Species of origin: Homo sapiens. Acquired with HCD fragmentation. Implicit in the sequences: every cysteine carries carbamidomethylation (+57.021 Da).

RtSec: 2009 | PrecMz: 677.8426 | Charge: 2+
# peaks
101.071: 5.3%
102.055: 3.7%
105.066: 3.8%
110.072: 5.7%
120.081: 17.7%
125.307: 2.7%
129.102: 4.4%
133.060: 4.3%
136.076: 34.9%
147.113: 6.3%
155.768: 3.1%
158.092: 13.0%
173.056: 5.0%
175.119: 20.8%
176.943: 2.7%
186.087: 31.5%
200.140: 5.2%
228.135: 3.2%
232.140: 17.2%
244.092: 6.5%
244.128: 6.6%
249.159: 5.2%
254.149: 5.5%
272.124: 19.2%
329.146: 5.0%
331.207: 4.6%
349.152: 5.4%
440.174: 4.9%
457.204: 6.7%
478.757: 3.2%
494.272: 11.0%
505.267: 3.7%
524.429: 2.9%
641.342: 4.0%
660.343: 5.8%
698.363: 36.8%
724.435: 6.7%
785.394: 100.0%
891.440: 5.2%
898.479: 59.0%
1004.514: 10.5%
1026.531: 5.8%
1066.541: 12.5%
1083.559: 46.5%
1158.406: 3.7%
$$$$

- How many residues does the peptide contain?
  13 amino acid residues.

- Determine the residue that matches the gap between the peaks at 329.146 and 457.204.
  The step is 128.058; glutamine (Q) has residue mass 128.059 and matches it.

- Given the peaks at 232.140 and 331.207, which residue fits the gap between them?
  gap=99.067; residue=valine (V); residue mass=99.068

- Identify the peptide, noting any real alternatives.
  DGVGQISGFYVGR (0.99)

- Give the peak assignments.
  imm Q 101.071
imm F 120.081
imm Y 136.076
y1-NH3 158.092
b2 173.056
y1 175.119
int(GQ) 186.087
y2 232.140
a3 244.128
b3 272.124
b4 329.146
y3 331.207
b5-NH3 440.174
b5 457.204
y4 494.272
y5 641.342
y6 698.363
y7 785.394
y8 898.479
y9 1026.531
y10-NH3 1066.541
y10 1083.559

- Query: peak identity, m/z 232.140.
  m/z 232.140 is identified as y2, representing the last 2 residues (GR), charge 1+.

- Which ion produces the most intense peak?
  m/z 785.394 is due to y7, that is, the last 7 residues (SGFYVGR), charge 1+.

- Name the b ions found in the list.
  b2, b3, b4 and b5.

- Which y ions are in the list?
  y1, y2, y3, y4, y5, y6, y7, y8, y9 and y10.